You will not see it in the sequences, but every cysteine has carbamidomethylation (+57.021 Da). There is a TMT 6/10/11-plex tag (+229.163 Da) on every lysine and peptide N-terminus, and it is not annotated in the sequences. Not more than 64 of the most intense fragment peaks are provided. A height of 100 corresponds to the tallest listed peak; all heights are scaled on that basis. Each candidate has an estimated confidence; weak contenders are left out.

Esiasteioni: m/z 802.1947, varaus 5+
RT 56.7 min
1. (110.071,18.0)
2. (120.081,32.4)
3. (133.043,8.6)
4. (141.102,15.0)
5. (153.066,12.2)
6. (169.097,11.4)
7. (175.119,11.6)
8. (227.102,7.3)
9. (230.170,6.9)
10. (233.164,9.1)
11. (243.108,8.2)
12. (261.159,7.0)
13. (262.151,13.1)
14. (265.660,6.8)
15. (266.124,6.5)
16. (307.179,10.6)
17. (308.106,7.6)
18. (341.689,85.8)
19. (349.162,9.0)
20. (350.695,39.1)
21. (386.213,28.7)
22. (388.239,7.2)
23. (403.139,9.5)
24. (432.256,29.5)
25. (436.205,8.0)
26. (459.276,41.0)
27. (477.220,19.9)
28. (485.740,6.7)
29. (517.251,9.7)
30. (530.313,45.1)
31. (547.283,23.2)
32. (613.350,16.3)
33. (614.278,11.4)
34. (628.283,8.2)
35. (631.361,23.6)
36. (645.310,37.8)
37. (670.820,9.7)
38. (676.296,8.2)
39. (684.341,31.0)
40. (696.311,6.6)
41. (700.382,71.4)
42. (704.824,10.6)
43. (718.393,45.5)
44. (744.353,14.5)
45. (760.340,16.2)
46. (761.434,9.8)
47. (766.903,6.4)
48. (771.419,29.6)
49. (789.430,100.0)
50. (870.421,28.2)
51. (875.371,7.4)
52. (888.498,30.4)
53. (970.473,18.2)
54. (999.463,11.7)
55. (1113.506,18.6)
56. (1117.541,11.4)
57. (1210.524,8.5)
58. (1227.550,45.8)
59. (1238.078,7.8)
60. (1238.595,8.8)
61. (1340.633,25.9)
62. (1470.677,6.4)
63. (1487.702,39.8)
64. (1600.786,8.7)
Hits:
  SAAATSAVPAPNHQPEVFCNQIFINNEWHDAVSR (confidence 0.99)
Molecular formula: C173[13C]4H265N50[15N]O54S
Calculated mass: 4005.9383 Da
Precursor error: -0.3 ppm
Backbone bonds with an ion: 20 of 33
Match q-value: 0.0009
Protein match: Aldehyde dehydrogenase, mitochondrial (Aldh2, P47738)
Residues: 20-53
Species: Mus musculus
Neutral mass: 4005.937 Da
Specificity: one end was not made by the enzyme
Order not fixed by the main ion series: S1-A2, P9-Q14, P15-Q21, A31-V32
What each peak is:
  110.07 immonium H
  120.08 immonium F
  133.04 immonium C(cam)
  141.10 internal PA-28
  169.10 internal PA
  175.12 y1
  227.10 internal PE
  230.17 cleaved tag
  233.16 internal IF-28
  243.11 internal NQ
  261.16 internal IF
  262.15 y2
  266.12 internal HQ
  308.11 internal FC
  349.16 internal PNH
  388.24 b2
  403.14 internal CNQ
  432.26 y4
  459.28 b3
  477.22 internal PNHQ
  517.25 internal PAPNH
  530.31 b4
  547.28 y5
  613.35 b5-18
  614.28 y10^2
  631.36 b5
  645.31 internal PAPNHQ
  670.82 y11^2
  684.34 y6
  700.38 b6-18
  718.39 b6
  744.35 y12^2
  761.43 a7
  766.90 b14^2
  771.42 b7-18
  789.43 b7
  870.42 y7
  888.50 b8
  999.46 y8
  1113.51 y9
  1210.52 y10-17
  1227.55 y10
  1238.08 y20^2
  1340.63 y11
  1470.68 y12-17
  1487.70 y12
  1600.79 y13

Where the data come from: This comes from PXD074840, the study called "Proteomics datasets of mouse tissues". The sample derives from Mus musculus. Tissue lysis in RIPA, acetone precipitation, trypsin digestion, TMT11plex labelling, ZIC-HILIC glycopeptide enrichment; Vanquish Neo nanoLC, Orbitrap Exploris 240, DDA stepped HCD. Conditions of this sample: strain: C57BL/6N; sex: male and female mixed in TMT set. Protease used: trypsin. Acquired on Orbitrap Exploris 240 with HCD.